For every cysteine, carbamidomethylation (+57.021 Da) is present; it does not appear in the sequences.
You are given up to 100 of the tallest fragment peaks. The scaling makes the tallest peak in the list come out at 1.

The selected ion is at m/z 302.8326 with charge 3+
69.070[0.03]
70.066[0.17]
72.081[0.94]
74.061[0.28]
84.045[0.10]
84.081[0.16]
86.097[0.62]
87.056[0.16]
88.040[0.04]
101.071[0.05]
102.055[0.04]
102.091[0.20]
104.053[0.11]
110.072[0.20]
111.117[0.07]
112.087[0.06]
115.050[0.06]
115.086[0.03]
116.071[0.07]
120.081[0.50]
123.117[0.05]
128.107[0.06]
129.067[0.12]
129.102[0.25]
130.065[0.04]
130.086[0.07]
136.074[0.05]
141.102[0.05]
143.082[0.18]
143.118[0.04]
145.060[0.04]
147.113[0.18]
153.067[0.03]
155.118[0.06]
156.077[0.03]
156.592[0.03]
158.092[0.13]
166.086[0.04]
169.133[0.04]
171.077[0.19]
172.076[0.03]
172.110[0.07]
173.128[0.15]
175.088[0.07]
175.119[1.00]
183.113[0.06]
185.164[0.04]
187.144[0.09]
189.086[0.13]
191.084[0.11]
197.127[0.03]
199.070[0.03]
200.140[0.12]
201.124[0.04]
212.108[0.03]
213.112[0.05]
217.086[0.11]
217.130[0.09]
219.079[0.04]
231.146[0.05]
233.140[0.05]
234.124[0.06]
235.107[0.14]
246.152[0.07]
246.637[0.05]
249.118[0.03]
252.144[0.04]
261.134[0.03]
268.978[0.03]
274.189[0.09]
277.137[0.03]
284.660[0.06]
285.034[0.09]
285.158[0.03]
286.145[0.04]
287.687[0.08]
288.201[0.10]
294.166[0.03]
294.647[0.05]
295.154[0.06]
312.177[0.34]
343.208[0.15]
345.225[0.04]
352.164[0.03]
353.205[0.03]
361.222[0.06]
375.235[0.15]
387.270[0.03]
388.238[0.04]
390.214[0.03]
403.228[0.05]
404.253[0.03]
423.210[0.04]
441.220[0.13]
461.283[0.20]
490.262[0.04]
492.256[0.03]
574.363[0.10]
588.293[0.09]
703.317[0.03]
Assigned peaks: 175.119 -> y1, 86.097 -> Imm-L/I, 74.061 -> Imm-T, 461.283 -> y4, 84.081 -> Imm-K-NH3, 87.056 -> a2, 158.092 -> y1-NH3, 104.053 -> Imm-M, 574.363 -> y5, 287.687 -> y5^2+, 115.050 -> b2, 112.087 -> Imm-R-NH3, 231.146 -> y4^2+, 353.205 -> y6^2+
Ranked matches:
1) GGSMLGTKR (fairly confident, 95%)
Elemental formula: C36H67N13O12S | Error: +0.8 ppm | Share of listed intensity explained: 28% | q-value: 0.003 | Protein's organism: Mus musculus | Observed mass: 905.476 Da | Order taken from the database: G6-K8

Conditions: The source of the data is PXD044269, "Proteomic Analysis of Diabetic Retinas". The analysed material came from Mus musculus. Conditions of this sample: strain: C57BL/6J; material: retina; extract: global proteome (no glycan enrichment). Proteins were cut into peptides with trypsin. The spectra come from LTQ Orbitrap Velos, and fragmentation was by HCD.